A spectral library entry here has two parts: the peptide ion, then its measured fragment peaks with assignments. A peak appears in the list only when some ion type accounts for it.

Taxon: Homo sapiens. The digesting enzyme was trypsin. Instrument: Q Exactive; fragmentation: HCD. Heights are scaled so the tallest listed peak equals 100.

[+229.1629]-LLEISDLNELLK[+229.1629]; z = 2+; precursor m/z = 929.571
230.170	100	tag ion
315.260	32	a1
343.254	54	b1
376.276	78	y1
456.339	33	b2
489.360	23	y2
557.387	9	a3
585.382	73	b3
602.443	18	y3
698.465	21	b4
731.485	7	y4
785.499	5	b5
845.531	11	y5
900.526	54	b6
920.560	4	precursor-H2O^2
921.061	8	precursor-NH3^2
958.613	22	y6
1013.608	11	b7
1073.642	8	y7
1127.653	10	b8
1160.673	15	y8
1228.697	4	a9
1256.693	19	b9
1273.758	11	y9
1369.775	12	b10
1402.802	12	y10
1482.863	10	b11
1515.884	12	y11
ID confidence: 0.99

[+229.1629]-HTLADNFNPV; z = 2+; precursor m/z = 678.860
120.081	30	immonium F
215.139	100	y2
230.170	89	tag ion
367.229	28	b1
384.216	15	b5^2
432.723	6	b6-NH3^2
441.239	24	b6^2
450.266	6	b2-H2O
468.277	31	b2
581.362	21	b3
652.397	15	b4
767.425	37	b5
881.469	40	b6
1000.544	13	a7
1028.539	6	b7
1142.578	15	b8
ID confidence: 0.99

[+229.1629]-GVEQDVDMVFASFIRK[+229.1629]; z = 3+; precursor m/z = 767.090
120.081	34	immonium F
230.170	100	tag ion
244.093	11	QD internal
287.192	31	b1
358.265	20	a2
376.276	59	y1
386.260	30	b2
515.303	23	b3
515.350	13	y2-NH3
549.337	14	y7^2
628.434	13	y3-NH3
643.361	12	b4
664.392	51	y9^2
758.388	64	b5
771.441	21	y11^2
862.535	17	y5-NH3
879.562	15	y5
933.576	19	y6-NH3
950.607	16	y6
972.483	91	b7
1080.639	21	y7-NH3
1097.667	36	y7
1103.525	38	b8
1196.735	12	y8
1202.595	16	b9
1327.776	21	y9
ID confidence: 0.99